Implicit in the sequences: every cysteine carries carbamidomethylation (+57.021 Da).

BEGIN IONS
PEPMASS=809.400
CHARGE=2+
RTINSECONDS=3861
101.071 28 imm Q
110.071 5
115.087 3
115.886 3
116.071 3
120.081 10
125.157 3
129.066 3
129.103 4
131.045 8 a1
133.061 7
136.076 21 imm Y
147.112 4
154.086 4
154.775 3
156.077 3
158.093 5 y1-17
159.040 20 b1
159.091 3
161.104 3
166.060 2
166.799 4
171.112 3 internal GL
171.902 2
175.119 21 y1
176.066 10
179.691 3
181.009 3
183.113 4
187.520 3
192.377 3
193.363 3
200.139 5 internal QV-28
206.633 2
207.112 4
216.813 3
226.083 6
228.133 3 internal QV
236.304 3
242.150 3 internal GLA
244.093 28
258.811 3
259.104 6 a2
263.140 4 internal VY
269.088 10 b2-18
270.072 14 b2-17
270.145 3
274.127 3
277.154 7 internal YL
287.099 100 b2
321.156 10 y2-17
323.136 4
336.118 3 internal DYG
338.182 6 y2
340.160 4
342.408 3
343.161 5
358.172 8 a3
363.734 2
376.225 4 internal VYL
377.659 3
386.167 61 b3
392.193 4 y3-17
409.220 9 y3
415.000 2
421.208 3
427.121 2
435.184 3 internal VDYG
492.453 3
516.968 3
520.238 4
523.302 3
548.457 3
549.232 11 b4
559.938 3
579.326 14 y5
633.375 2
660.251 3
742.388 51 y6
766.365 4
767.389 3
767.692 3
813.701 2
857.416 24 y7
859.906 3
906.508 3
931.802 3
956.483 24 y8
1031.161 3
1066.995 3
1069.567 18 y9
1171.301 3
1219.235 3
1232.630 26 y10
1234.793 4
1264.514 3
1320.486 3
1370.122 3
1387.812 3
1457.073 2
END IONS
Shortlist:
* [Carbamyl]-DQVYLVDYGLAYR (prob. 0.99)
Mods: carbamylation on the N-terminus; Theoretical neutral mass: 1616.7835 Da; Intensity explained: 68%; Protein: Serine/threonine-protein kinase VRK1 (VRK1, Q99986); Residues: 191-203; Taxon: Homo sapiens

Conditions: This sample is of Homo sapiens origin. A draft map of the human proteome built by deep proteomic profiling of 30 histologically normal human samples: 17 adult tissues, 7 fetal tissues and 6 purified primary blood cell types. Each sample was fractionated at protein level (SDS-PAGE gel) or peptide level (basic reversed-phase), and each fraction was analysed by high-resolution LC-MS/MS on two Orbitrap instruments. Sample conditions: clinical group: histologically normal; time: adult; material: CD4+ T cells; extract: basic reversed-phase peptide fractionation; method: basic reversed-phase fractionation, LTQ Orbitrap Velos; fraction: 10. Method used for fragmentation: HCD.